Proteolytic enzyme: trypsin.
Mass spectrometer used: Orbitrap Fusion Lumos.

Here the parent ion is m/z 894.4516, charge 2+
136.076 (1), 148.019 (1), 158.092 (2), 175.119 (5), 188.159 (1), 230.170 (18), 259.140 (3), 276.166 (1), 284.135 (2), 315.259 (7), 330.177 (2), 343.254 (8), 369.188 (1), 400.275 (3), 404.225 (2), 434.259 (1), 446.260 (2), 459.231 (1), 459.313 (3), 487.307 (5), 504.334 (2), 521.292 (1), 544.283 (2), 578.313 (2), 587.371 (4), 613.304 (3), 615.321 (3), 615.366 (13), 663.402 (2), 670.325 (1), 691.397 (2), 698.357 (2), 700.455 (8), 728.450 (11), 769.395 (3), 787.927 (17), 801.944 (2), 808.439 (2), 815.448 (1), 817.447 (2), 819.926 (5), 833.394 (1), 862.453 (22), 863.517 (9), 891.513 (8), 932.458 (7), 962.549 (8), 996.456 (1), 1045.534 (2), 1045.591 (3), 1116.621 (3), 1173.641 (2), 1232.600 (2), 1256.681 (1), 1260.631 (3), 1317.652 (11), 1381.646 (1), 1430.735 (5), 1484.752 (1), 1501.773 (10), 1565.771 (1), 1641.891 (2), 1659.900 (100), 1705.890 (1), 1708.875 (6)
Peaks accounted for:
| m/z | ion |
|---|---|
| 136.076 | Y immonium |
| 158.092 | y1-NH3 |
| 175.119 | y1 |
| 230.170 | whole tag |
| 259.140 | y2-NH3 |
| 276.166 | y2 |
| 315.259 | a1 |
| 343.254 | b1 |
| 400.275 | b2 |
| 404.225 | y3 |
| 459.313 | a3 |
| 487.307 | b3 |
| 544.283 | y5-CH4SO |
| 587.371 | a4 |
| 615.321 | y6-CH4SO |
| 615.366 | b4 |
| 700.455 | a5 |
| 728.450 | b5 |
| 833.394 | y8-CH4SO |
| 862.453 | precursor-CH4SO++ |
| 863.517 | a6 |
| 891.513 | b6 |
| 962.549 | b7 |
| 996.456 | y9-CH4SO |
| 1045.591 | b8-CH4SO |
| 1116.621 | b9-CH4SO |
| 1173.641 | b10-CH4SO |
| 1381.646 | y13-CH4SO |
Top candidate: (tmt)-LGSQIYAM(ox)AGM(ox)QTR
ID confidence: 0.99
Alternatives: none close
Elemental formula: C72[13C]4H127N20[15N]O24S2; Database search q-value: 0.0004; Order not fixed by the main ion series: M8-M11